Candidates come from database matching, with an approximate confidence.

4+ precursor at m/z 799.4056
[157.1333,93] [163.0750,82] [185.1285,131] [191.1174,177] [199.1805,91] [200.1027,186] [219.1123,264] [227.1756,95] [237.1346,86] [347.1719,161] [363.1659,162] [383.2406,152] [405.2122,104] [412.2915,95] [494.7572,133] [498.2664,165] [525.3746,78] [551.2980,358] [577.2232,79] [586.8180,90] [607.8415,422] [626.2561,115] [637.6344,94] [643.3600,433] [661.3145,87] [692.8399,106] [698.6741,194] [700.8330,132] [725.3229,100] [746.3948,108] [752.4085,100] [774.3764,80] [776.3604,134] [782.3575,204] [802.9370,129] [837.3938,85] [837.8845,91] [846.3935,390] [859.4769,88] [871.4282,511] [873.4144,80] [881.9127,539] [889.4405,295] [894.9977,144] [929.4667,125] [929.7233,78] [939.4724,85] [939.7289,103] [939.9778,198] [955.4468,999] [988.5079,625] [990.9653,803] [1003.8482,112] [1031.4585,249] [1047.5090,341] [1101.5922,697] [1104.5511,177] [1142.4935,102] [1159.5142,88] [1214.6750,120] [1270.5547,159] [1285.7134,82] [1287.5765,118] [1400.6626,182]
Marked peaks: 383.2406 is y3 | 498.2664 is y4 | 774.3764 is y6 | 871.4282 is y7 | 1031.4585 is y8 | 1159.5142 is y9 | 1287.5765 is y10 | 1400.6626 is y11 | 700.8330 is y11 2+ | 782.3575 is y12 2+ | 846.3935 is y13 2+ | 881.9127 is y14 2+ | 955.4468 is y15 2+ | 990.9653 is y16 2+ | 1047.5090 is y17 2+ | 698.6741 is y17 3+ | 577.2232 is b5 | 776.3604 is b7 | 889.4405 is b8 | 988.5079 is b9 | 494.7572 is b9 2+ | 1101.5922 is b10 | 551.2980 is b10 2+ | 1214.6750 is b11 | 607.8415 is b11 2+ | 1285.7134 is b12 | 643.3600 is b12 2+ | 752.4085 is b14 2+ | 1142.4935 is y9-NH3 | 1270.5547 is y10-NH3 | 837.3938 is y13-H2O 2+ | 837.8845 is y13-NH3 2+ | 157.1333 is int(AL-CO) | 185.1285 is int(AL) | 191.1174 is int(AF-CO) | 199.1805 is int(LI-CO) | 200.1027 is int(AQ) | 219.1123 is int(AF) | 227.1756 is int(LI) | 237.1346 is int(HV) | 347.1719 is int(FAQ) | 363.1659 is int(AQY) | 405.2122 is int(QYL) | 412.2915 is int(KALV) | 626.2561 is int(PFEDH) | 725.3229 is int(PFEDHV)
Peptide: GEENFKALVLIAFAQYLQQC[Carbamidomethyl]PFEDHVK, 99%
Modifications: carbamidomethylation on C20 | Molecular formula: C147H220N36O42S | Theoretical neutral mass: 3193.5907 Da | Matched intensity: 85% | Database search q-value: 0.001 | Measured neutral mass: 3193.593 Da | Peptide ends: one end was not made by the enzyme | Residues the ladder does not order: G1-F5, K6-A7, F22-E23, H25-K27

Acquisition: Conditions of this sample: material: plasma. Proteins were proteolysed with trypsin. Fragmented using HCD.